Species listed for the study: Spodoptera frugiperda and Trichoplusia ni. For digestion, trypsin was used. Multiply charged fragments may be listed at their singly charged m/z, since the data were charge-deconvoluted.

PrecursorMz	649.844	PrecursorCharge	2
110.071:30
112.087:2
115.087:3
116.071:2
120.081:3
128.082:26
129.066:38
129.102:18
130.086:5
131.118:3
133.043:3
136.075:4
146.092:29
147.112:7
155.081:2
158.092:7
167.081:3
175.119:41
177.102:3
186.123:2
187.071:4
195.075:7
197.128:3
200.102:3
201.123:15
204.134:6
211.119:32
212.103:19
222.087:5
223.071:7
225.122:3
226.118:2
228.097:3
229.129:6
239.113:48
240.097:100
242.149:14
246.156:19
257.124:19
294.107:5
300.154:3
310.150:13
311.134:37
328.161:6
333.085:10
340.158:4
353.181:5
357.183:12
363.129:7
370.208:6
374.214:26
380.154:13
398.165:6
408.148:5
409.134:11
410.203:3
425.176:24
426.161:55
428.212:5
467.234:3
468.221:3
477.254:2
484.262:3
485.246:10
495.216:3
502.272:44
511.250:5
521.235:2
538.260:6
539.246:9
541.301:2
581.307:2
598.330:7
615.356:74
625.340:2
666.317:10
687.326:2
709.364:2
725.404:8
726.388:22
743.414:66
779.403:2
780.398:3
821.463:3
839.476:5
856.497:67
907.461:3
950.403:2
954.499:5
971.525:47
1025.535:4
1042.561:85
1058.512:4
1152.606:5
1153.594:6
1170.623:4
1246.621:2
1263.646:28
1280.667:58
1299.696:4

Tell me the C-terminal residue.
R (arginine).

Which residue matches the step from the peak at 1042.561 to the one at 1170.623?
The interval measures 128.062 and matches glutamine (Q), residue mass 128.059.

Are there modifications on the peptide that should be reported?
No, none.

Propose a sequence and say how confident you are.
QQADLQLQQAR, probability 0.99

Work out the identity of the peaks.
| m/z | ion |
|---|---|
| 112.087 | immonium R-NH3 |
| 158.092 | y1-NH3 |
| 175.119 | y1 |
| 187.071 | AD internal |
| 200.102 | QA internal |
| 229.129 | a2 |
| 239.113 | b2-H2O |
| 240.097 | b2-NH3 |
| 242.149 | LQ internal |
| 246.156 | y2 |
| 257.124 | b2 |
| 300.154 | ADL internal |
| 310.150 | b3-H2O |
| 311.134 | b3-NH3 |
| 328.161 | b3 |
| 357.183 | y3-NH3 |
| 370.208 | QLQ internal |
| 374.214 | y3 |
| 425.176 | b4-H2O |
| 426.161 | b4-NH3 |
| 428.212 | QADL internal |
| 484.262 | y4-H2O |
| 485.246 | y4-NH3 |
| 502.272 | y4 |
| 538.260 | b5-H2O |
| 539.246 | b5-NH3 |
| 598.330 | y5-NH3 |
| 615.356 | y5 |
| 666.317 | b6-H2O |
| 726.388 | y6-NH3 |
| 743.414 | y6 |
| 779.403 | b7-H2O |
| 839.476 | y7-NH3 |
| 856.497 | y7 |
| 907.461 | b8-H2O |
| 954.499 | y8-NH3 |
| 971.525 | y8 |
| 1025.535 | y9-NH3 |
| 1042.561 | y9 |
| 1152.606 | y10-H2O |
| 1153.594 | y10-NH3 |
| 1170.623 | y10 |

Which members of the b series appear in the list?
b2 and b3.

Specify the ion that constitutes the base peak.
m/z 240.097 represents b2-NH3, namely the first 2 residues (QQ), charge 1+ after loss of ammonia.

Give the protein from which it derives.
Stromal interaction molecule homolog isoform X1 (LOC118271127, A0A9R0EXI3, Spodoptera frugiperda), residues 367 to 377.